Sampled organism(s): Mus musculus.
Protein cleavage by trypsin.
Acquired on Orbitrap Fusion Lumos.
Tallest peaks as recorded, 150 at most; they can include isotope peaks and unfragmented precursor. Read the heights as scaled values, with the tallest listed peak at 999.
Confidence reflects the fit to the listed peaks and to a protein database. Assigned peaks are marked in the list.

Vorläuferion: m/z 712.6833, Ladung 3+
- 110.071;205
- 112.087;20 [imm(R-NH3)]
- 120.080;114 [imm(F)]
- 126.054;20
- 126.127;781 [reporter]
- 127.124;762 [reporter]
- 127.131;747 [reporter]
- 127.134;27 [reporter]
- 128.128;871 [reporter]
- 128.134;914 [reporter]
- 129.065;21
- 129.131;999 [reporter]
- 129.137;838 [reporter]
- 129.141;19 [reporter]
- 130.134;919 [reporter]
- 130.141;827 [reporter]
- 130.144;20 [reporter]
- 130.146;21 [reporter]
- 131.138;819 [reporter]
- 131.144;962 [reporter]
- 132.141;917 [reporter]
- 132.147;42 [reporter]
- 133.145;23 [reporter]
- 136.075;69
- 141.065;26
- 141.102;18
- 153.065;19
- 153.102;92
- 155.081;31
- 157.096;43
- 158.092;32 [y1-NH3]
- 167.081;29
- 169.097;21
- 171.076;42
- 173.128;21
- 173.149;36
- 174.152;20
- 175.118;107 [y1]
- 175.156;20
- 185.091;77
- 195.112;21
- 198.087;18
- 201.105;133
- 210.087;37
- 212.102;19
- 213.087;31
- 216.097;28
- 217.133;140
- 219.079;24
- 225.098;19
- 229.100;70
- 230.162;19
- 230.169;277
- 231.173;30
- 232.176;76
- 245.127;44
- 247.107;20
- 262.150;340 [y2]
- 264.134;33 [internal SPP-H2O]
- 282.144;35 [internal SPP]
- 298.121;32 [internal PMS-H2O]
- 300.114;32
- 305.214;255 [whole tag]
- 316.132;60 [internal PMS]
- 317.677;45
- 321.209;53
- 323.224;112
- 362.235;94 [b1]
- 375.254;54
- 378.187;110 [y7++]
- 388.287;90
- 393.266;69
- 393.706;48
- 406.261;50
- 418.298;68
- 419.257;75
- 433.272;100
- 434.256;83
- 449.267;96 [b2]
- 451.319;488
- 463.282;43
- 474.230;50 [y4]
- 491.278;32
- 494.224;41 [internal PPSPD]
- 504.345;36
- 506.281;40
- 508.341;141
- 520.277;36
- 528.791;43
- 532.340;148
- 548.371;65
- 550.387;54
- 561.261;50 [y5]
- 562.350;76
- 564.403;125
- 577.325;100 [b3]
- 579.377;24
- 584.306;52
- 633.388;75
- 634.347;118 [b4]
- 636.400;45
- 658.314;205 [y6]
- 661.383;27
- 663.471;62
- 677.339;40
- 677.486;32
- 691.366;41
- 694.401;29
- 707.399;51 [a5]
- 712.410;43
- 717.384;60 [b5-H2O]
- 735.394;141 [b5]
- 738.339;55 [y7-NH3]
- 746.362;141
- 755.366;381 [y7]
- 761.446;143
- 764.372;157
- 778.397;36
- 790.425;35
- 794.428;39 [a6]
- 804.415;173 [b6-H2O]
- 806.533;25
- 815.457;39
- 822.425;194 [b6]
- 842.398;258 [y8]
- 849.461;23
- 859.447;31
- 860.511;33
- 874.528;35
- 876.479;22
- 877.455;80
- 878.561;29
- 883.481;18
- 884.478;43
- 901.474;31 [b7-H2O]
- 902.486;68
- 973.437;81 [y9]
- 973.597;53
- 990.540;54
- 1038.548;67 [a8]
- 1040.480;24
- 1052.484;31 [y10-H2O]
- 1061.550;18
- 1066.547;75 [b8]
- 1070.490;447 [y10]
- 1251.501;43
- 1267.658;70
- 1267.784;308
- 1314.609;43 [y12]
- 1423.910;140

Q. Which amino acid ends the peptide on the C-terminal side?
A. That is arginine (R).

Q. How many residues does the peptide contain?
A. Number of residues: 18.

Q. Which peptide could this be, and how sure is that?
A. [TMTpro]-GSQGTSPFPMSPPSPDSR
P(correct): 99%

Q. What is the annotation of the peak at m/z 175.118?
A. The ion at m/z 175.118 is y1, corresponding to the last residue (R), charge 1+.

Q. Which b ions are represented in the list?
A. b1, b2, b3, b4, b5, b6 and b8.